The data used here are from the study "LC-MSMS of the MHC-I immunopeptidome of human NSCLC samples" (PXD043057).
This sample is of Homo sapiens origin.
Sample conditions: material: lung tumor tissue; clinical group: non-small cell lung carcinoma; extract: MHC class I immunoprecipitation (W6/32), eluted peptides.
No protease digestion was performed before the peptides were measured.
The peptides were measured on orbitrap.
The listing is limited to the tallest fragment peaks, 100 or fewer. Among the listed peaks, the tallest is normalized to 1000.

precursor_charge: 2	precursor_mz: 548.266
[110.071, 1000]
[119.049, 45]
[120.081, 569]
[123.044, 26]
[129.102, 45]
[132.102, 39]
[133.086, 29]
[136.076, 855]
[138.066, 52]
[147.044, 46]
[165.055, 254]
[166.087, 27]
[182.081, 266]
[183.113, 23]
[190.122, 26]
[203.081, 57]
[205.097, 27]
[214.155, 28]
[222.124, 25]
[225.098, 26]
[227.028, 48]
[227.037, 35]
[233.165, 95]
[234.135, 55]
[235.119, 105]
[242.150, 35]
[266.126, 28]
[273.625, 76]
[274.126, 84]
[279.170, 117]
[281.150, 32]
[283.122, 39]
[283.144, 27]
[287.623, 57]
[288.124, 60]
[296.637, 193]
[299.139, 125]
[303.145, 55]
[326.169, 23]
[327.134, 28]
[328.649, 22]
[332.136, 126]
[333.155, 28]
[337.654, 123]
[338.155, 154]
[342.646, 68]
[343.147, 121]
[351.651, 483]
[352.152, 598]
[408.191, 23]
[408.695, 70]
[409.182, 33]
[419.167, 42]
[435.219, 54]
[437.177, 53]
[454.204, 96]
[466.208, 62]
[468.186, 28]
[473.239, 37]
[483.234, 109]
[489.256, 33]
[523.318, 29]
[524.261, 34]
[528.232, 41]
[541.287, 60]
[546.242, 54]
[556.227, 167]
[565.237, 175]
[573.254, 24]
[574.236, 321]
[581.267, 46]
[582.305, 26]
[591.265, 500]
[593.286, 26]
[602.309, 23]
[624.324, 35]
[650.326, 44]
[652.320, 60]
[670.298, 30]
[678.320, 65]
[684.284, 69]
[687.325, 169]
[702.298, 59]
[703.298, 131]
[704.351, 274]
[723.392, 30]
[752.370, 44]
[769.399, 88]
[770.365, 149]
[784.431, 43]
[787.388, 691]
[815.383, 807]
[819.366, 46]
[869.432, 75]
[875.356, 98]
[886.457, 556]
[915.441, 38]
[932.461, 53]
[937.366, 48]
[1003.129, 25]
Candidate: YYRFGQVY (confidence 99%)
Share of listed intensity explained: 33%
From protein: Dolichyl-diphosphooligosaccharide--protein glycosyltransferase subunit STT3A (STT3A, P46977)
Taxon: Homo sapiens
Neutral mass: 1094.517 Da
Residues whose order the peaks leave open: F4-G5
Labelled peaks: 120.081 -> F immonium; 136.076 -> Y immonium; 182.081 -> y1; 281.150 -> y2; 299.139 -> a2; 327.134 -> b2; 333.155 -> FGQ internal; 408.191 -> b6 2+; 466.208 -> b3-NH3; 483.234 -> b3; 489.256 -> RFGQ internal; 524.261 -> YRFG internal; 670.298 -> b5-NH3; 687.325 -> b5; 752.370 -> y6-NH3; 769.399 -> y6; 787.388 -> a6; 815.383 -> b6; 915.441 -> y7-NH3; 932.461 -> y7